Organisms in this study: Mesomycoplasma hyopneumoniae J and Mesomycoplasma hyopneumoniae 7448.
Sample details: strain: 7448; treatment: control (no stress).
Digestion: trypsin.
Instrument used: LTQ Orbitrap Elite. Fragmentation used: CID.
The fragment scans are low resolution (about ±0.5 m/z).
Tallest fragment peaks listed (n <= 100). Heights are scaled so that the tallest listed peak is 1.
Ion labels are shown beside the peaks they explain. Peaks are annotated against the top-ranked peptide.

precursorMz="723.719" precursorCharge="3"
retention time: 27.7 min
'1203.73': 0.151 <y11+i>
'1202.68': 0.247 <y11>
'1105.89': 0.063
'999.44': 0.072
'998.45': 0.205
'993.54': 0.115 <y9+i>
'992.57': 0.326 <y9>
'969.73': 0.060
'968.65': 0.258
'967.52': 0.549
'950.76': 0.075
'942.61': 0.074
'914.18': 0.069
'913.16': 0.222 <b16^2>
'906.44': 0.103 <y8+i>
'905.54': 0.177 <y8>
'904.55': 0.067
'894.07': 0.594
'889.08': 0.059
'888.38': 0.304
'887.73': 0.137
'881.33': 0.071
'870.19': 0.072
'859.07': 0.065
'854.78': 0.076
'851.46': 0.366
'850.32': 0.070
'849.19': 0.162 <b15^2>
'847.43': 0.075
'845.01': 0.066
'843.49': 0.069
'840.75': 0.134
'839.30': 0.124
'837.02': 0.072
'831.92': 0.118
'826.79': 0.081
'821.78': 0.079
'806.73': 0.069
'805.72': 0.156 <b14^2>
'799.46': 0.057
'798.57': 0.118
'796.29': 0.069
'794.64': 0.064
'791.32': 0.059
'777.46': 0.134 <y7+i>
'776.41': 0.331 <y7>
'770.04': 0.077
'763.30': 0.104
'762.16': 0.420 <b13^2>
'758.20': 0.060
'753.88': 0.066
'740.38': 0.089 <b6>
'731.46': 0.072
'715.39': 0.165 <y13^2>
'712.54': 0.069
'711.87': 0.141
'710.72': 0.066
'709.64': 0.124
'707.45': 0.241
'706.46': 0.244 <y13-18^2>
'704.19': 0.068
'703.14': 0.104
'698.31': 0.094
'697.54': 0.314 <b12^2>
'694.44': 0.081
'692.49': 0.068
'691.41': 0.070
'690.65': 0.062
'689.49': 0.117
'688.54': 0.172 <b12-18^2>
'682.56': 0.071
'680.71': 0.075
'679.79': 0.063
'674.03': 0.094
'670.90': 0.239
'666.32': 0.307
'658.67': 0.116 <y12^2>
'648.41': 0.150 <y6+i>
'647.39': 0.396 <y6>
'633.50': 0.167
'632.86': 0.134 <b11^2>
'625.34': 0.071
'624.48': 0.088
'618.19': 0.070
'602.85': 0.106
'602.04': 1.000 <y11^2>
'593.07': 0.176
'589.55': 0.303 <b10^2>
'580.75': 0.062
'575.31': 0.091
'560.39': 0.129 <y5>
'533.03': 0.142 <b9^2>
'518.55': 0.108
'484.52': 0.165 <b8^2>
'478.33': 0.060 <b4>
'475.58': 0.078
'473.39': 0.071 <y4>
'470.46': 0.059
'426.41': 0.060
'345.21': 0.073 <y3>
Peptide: VHKLFDNLPLSEESSQGLR, probability 99%
Matched intensity: 43%; Bonds covered: 12 of 18; From protein: Putative p76 membrane protein (MHJ_0494, Q4A9J1); Location: 1121-1139; Species: Mesomycoplasma hyopneumoniae